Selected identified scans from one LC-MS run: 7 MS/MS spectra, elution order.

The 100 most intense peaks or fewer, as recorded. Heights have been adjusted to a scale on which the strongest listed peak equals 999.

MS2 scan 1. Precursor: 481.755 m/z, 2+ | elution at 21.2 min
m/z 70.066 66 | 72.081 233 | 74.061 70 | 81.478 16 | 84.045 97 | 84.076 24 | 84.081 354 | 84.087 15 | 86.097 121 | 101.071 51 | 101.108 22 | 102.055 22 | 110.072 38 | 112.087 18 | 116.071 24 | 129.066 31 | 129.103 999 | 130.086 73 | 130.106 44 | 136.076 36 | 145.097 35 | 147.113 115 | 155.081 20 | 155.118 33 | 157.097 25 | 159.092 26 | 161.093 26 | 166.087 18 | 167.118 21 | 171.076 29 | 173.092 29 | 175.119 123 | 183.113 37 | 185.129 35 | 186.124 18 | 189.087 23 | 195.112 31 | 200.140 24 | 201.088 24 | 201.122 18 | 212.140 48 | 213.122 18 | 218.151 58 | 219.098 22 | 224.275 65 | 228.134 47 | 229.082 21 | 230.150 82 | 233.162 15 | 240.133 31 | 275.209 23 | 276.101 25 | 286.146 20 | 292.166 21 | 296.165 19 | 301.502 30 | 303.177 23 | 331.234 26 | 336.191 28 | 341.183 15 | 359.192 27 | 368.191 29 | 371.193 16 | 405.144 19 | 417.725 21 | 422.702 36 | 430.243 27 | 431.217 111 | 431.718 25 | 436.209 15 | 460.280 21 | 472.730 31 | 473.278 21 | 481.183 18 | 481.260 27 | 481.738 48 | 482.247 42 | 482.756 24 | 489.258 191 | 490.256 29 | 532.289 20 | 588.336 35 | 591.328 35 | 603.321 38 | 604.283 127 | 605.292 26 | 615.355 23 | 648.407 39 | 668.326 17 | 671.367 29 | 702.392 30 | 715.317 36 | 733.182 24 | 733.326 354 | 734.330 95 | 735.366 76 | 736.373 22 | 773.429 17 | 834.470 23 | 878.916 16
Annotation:
y1 147.113
y2 218.151
y3 331.234
y4 460.280
y5 588.336
y6 735.366
y6^2+ 368.191
y7^2+ 417.725
b2 129.066
b3 228.134
y1-H2O 129.103
y1-NH3 130.086
y2-NH3 201.122
y6-CH4SO^2+ 336.191
a2 101.071
a3 200.140
imm. V 72.081
imm. E-H2O 84.045
imm. K-NH3 84.081
imm. L/I 86.097
imm. K 101.108
imm. E 102.055
y1-H2O 13C 130.106
y6 13C 736.373
Putative peptide: AGVM[Oxidation]QEIAK (very high, 99%)

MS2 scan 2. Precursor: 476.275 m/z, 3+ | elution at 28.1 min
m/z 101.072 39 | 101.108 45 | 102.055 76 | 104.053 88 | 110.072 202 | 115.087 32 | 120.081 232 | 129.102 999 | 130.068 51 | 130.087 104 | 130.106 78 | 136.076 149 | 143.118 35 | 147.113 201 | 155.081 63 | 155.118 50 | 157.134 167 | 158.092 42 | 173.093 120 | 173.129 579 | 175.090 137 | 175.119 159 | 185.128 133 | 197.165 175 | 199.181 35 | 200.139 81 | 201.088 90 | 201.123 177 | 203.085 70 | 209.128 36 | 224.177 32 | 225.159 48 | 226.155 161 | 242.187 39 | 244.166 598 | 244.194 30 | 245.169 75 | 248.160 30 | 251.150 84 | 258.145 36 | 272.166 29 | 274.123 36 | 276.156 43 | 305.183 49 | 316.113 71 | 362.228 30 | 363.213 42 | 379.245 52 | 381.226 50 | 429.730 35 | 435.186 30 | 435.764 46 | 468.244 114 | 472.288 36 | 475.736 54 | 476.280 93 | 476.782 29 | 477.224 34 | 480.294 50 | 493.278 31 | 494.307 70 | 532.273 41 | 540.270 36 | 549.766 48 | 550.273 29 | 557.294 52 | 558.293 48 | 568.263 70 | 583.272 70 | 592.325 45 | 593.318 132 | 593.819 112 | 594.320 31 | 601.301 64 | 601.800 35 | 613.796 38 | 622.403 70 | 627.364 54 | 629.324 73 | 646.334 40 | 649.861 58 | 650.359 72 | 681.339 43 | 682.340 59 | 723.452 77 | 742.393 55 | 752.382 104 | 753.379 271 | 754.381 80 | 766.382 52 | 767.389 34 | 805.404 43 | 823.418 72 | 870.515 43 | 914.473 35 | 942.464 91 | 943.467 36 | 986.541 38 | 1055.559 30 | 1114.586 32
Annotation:
y1 147.113
y2 244.166
y3 381.226
y4 494.307
y5 622.403
y6 723.452
y6^2+ 362.228
y7 870.515
y7^2+ 435.764
y8^2+ 493.278
y9 1114.586
y10^2+ 593.318
y11^2+ 649.861
b2 242.187
b5 557.294
b7 805.404
b10^2+ 592.325
y1-H2O 129.102
y1-NH3 130.087
y2-H2O 226.155
y3-H2O 363.213
b2-H2O 224.177
b2-NH3 225.159
b5-NH3 540.270
a1 101.108
AED internal 316.113
KLH internal 379.245
TKLH internal 480.294
imm. E 102.055
imm. H 110.072
imm. F 120.081
y1-H2O 13C 130.106
y2 13C 245.169
y10^2+ 13C 593.819
y10^2+ 13C2 594.320
y11^2+ 13C 650.359
Putative peptide: KIAEDFTKLHPK (very high, 99%)
From protein: Extracellular solute-binding protein (OGH68_28780, A0ABY6IGM8)

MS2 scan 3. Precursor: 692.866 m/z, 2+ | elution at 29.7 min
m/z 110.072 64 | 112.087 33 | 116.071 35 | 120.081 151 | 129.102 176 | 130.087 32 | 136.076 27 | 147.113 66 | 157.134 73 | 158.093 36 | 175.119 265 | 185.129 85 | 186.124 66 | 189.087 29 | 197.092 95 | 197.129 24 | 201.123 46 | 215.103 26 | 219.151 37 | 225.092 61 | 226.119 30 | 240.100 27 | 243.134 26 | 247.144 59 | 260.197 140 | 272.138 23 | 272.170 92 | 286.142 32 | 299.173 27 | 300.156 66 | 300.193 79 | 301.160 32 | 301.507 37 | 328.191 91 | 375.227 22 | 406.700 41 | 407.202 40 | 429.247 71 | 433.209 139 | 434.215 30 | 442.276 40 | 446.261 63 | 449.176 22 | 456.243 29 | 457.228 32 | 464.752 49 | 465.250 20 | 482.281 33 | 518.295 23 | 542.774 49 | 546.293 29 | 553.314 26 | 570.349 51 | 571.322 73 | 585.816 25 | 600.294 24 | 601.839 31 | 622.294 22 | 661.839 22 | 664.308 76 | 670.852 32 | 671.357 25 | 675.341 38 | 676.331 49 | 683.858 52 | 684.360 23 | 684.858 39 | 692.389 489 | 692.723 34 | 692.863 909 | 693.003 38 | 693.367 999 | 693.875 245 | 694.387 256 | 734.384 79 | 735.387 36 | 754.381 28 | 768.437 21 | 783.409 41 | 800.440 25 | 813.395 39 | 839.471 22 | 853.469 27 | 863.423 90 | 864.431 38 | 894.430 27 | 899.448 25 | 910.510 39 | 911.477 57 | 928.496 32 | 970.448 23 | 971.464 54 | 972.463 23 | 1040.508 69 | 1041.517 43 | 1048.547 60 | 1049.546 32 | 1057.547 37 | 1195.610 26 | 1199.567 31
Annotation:
y1 175.119
y2 272.170
y5 570.349
y7 800.440
y8 928.496
y8^2+ 464.752
y9 1057.547
y10^2+ 585.816
b2 215.103
b3 328.191
b4 457.228
y1-NH3 158.093
y4-NH3 482.281
y7-NH3 783.409
y8-NH3 911.477
y8-NH3^2+ 456.243
y9-NH3 1040.508
b2-H2O 197.092
a1 116.071
a3 300.193
precursor-H2O^2+ 683.858
precursor^2+ 692.863
imm. R-NH3 112.087
y8^2+ 13C 465.250
precursor-H2O^2+ 13C 684.360
precursor^2+ 13C 693.367
y9-NH3 13C 1041.517
Putative peptide: [Acetyl]-TAIEQTEAARPR (very high, 99%)
From protein: TetR/AcrR family transcriptional regulator (OGH68_24145, A0ABY6IBK4)

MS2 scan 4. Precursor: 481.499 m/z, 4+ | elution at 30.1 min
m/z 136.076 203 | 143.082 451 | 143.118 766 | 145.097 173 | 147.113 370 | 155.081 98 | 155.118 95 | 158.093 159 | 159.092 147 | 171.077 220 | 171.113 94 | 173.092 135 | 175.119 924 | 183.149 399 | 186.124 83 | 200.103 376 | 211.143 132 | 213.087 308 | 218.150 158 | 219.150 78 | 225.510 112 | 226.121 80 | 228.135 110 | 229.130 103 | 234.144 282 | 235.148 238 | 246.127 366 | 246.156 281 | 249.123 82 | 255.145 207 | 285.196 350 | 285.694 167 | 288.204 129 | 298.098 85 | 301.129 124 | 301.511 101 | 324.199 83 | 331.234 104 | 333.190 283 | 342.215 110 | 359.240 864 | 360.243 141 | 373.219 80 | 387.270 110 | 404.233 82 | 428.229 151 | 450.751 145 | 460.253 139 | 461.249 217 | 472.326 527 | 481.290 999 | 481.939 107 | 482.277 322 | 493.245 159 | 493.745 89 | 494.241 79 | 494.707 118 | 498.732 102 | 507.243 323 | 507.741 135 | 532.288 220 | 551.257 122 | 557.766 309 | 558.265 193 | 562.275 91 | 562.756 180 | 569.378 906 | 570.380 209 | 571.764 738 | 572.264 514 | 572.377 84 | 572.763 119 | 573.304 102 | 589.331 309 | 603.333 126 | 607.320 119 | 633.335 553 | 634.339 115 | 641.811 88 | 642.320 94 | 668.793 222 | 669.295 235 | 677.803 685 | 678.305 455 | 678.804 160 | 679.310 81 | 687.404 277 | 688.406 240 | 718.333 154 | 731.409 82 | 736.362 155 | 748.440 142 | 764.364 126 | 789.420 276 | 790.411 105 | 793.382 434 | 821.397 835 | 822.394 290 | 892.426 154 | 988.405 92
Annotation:
y1 175.119
y2 246.156
y3 359.240
y4 472.326
y5 569.378
y5^2+ 285.196
b9^2+ 507.243
b10^2+ 571.764
b12^2+ 677.803
y1-NH3 158.093
y2-NH3 229.130
y3-NH3 342.215
b9-NH3^2+ 498.732
b10-H2O^2+ 562.756
b12-H2O^2+ 668.793
b12-NH3^2+ 669.295
y3 13C 360.243
b9^2+ 13C 507.741
y5 13C 570.380
b10^2+ 13C 572.264
b10^2+ 13C2 572.763
b12^2+ 13C 678.305
b12^2+ 13C2 678.804
b12^2+ 13C3 679.310
Putative peptide: QRDAAERGEEPDPLLAR (very high, 99%)
From protein: Phosphoenolpyruvate carboxylase (ppc, A0ABY6I6E5)

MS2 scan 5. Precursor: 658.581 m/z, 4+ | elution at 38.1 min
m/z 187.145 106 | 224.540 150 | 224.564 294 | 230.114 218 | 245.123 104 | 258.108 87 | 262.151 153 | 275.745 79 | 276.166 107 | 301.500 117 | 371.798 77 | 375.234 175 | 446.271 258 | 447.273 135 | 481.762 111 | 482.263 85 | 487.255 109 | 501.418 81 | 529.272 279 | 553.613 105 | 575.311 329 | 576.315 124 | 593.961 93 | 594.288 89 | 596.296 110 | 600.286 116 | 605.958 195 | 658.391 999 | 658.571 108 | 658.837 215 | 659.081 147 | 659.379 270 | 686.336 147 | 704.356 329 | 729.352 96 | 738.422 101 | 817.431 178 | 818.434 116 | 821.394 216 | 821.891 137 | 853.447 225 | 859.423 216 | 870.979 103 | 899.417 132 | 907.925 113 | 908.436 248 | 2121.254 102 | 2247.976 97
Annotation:
y2 262.151
y3 375.234
y4 446.271
y5 575.311
y6 704.356
y7 817.431
y13^2+ 821.394
b6 738.422
b7 853.447
b14^2+ 907.925
b16^3+ 686.336
b17^3+ 729.352
y2-NH3 245.123
b8-NH3^2+ 487.255
b14-NH3^2+ 899.417
precursor^4+ 658.571
y4 13C 447.273
y5 13C 576.315
y7 13C 818.434
y13^2+ 13C 821.891
Putative peptide: NKRPLEDHFDRNYELEEALSR (high, 90%)
From protein: UTP--glucose-1-phosphate uridylyltransferase (galU, A0ABY6I6N6)

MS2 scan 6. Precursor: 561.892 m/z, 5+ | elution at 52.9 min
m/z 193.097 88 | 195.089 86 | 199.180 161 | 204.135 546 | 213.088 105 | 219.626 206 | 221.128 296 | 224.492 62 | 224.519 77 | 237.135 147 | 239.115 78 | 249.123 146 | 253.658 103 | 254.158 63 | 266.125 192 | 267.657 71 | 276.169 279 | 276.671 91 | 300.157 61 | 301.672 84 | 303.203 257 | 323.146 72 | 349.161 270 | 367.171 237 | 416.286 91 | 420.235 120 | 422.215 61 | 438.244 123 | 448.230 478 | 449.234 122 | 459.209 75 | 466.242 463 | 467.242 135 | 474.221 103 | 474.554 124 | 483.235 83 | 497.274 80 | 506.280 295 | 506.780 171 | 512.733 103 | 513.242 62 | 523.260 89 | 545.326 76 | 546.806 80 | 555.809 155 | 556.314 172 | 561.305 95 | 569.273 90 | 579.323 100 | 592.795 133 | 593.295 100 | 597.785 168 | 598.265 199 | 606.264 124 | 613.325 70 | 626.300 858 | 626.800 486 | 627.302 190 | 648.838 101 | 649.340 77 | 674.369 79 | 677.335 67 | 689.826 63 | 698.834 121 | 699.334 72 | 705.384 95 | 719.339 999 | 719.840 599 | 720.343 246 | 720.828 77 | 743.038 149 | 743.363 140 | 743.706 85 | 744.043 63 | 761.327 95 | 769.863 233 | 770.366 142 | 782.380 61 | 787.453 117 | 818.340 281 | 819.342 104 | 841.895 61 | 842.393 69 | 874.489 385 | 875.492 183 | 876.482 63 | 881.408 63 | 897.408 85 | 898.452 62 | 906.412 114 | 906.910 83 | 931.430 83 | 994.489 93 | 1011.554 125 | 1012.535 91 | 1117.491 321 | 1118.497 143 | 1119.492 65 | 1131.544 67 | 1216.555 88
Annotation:
y2 204.135
y3 303.203
y4 416.286
y5 545.326
y6 674.369
y7 787.453
y8 874.489
y9 1011.554
y9^2+ 506.280
y10^2+ 555.809
y11^2+ 613.325
y12^2+ 648.838
y13^2+ 705.384
y20^3+ 743.038
b3 266.125
b4 367.171
b5 466.242
b6 579.323
b11^2+ 592.795
b13^2+ 698.834
y9-H2O^2+ 497.274
y10-H2O^2+ 546.806
b4-H2O 349.161
b5-H2O 448.230
b13-H2O^2+ 689.826
b15-NH3^2+ 782.380
a5 438.244
DLA internal 300.157
SLEE internal 459.209
b5-H2O 13C 449.234
b5 13C 467.242
y9^2+ 13C 506.780
y10^2+ 13C 556.314
b11^2+ 13C 593.295
y12^2+ 13C 649.340
b13^2+ 13C 699.334
y8 13C 875.492
Putative peptide: AGHTVIGYDRNPDLADVHSLEELVGK (very high, 99%)

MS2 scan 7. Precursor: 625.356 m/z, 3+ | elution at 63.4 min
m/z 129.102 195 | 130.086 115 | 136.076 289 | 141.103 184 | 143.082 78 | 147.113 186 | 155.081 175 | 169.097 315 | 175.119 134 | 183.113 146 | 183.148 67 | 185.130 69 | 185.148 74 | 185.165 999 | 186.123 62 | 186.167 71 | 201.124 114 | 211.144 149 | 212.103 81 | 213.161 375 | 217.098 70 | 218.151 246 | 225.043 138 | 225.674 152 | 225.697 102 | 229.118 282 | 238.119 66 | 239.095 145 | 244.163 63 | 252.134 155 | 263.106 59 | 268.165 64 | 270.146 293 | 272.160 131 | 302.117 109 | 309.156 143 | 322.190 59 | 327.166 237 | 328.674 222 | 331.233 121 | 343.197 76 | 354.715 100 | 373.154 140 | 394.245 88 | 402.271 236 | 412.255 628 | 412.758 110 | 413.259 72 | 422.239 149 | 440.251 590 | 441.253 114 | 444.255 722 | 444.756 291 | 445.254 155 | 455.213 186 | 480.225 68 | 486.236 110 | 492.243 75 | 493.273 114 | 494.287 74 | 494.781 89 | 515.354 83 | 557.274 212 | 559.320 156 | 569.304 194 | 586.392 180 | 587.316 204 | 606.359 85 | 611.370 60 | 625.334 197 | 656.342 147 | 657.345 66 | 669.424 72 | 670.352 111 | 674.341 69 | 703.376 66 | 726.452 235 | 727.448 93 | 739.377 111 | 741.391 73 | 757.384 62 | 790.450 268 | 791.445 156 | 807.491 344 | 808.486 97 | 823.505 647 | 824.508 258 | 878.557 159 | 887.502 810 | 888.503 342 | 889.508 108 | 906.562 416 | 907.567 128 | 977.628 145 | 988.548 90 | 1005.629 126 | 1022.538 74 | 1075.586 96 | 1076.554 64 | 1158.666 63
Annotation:
y1 147.113
y2 218.151
y3 331.233
y4 402.271
y5 515.354
y6 586.392
y8 790.450
y9 887.502
y9^2+ 444.255
y10 988.548
y10^2+ 494.781
y11 1075.586
b2 213.161
y1-H2O 129.102
y1-NH3 130.086
y2-NH3 201.124
y8-CH4SO 726.452
y9-CH4SO 823.505
y9-CH4SO^2+ 412.255
a2 185.165
PAT-H2O internal 252.134
PAT internal 270.146
TGL internal 272.160
PGM[Oxidation] internal 302.117
PATG internal 327.166
ATGL internal 343.197
PGM[Oxidation]A internal 373.154
PATGL internal 440.251
PGM[Oxidation]AL internal 486.236
PGM[Oxidation]ALA internal 557.274
PATGLF internal 587.316
a2 13C 186.167
y9-CH4SO^2+ 13C 412.758
y9-CH4SO^2+ 13C2 413.259
PATGL internal 13C 441.253
y9^2+ 13C 444.756
y9^2+ 13C2 445.254
y8-CH4SO 13C 727.448
y9-CH4SO 13C 824.508
y9 13C 888.503
y9 13C2 889.508
Putative peptide: VLPATGLFSTPGM[Oxidation]ALALAK (very high, 99%)

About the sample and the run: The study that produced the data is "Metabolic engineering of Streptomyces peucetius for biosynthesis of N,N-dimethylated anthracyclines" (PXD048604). Material from Streptomyces peucetius subsp. caesius was analysed. Peptides were produced with trypsin as the protease. Instrument = Q Exactive HF; fragmentation = HCD.